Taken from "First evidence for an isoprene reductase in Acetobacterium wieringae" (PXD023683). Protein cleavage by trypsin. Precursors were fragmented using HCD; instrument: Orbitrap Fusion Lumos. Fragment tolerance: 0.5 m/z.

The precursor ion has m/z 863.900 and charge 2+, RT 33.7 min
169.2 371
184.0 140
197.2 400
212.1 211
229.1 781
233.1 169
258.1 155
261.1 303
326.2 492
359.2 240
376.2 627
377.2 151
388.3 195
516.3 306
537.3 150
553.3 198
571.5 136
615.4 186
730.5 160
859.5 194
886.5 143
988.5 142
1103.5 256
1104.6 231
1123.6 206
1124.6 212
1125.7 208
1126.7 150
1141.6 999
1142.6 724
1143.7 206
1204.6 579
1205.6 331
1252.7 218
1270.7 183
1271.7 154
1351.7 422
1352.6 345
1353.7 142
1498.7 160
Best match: NNFFTDEEDVQLQK
Match probability: 99%
Mods: none; Intensity explained: 47%; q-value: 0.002; Observed mass: 1725.785 Da; Stretches of unproven order: L12-K14
Labelled peaks:
| m/z | ion |
|---|---|
| 212.1 | b2-NH3 |
| 229.1 | b2 |
| 258.1 | y2-NH3 |
| 359.2 | b3-NH3 |
| 376.2 | b3 |
| 377.2 | b3 M+1 |
| 388.3 | y3 |
| 516.3 | y4 |
| 615.4 | y5 |
| 730.5 | y6 |
| 859.5 | y7 |
| 988.5 | y8 |
| 1103.5 | y9 |
| 1204.6 | y10 |
| 1205.6 | y10 M+1 |
| 1351.7 | y11 |
| 1352.6 | y11 M+1 |
| 1498.7 | y12 |